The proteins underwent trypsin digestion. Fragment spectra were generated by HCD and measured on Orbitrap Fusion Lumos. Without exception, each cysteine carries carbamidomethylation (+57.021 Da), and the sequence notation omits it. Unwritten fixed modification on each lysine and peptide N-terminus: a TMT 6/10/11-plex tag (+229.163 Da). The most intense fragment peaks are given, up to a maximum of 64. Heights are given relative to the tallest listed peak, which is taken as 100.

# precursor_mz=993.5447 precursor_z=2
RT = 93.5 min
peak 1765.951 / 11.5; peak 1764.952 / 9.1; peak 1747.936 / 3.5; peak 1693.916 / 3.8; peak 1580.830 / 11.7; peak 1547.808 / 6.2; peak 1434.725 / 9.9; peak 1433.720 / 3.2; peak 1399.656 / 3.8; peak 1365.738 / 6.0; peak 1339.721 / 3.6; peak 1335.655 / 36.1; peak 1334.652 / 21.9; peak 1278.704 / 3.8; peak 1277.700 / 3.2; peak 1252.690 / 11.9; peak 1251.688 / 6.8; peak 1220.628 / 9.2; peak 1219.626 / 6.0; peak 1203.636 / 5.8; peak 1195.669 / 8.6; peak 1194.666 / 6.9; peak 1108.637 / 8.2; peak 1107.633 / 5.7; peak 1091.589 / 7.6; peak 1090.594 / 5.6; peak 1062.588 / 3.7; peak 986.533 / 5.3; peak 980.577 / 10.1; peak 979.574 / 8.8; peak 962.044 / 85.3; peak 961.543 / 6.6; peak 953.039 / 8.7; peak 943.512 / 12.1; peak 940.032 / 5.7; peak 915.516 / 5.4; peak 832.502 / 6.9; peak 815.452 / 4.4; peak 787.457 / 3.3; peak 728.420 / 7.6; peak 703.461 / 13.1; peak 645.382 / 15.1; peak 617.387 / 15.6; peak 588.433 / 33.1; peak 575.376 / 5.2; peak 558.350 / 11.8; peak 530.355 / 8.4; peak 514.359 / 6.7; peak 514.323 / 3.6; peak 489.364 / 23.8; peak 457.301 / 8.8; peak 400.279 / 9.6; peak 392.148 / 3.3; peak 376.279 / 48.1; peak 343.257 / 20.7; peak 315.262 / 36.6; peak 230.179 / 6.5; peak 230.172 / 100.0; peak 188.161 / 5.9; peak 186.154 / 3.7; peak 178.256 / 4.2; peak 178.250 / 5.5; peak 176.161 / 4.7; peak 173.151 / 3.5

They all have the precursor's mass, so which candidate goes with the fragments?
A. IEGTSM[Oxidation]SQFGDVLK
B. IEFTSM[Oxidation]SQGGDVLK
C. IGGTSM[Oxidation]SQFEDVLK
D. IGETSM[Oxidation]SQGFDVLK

Candidate C.

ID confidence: 99%
Peak identities:
m/z 230.172: tag ion
m/z 376.279: y1
m/z 315.262: a1
m/z 588.433: y3
m/z 489.364: y2
m/z 1334.652: b11-CH4SO
m/z 343.257: b1
m/z 617.387: a5
m/z 645.382: b5
m/z 703.461: y4
m/z 943.512: b8-CH4SO
m/z 558.350: b4
m/z 980.577: y6 isotope
m/z 400.279: b2
m/z 979.574: y6
m/z 457.301: b3
m/z 1195.669: y8 isotope
m/z 530.355: a4
m/z 728.420: b6-CH4SO
m/z 832.502: y5
m/z 1194.666: y8
m/z 961.543: prec-CH4SO++
m/z 1219.626: b10-CH4SO
m/z 1107.633: y7
m/z 815.452: b7-CH4SO
m/z 1278.704: y9-CH4SO isotope
m/z 392.148: internal-FED
m/z 1433.720: b12-CH4SO
m/z 1277.700: y9-CH4SO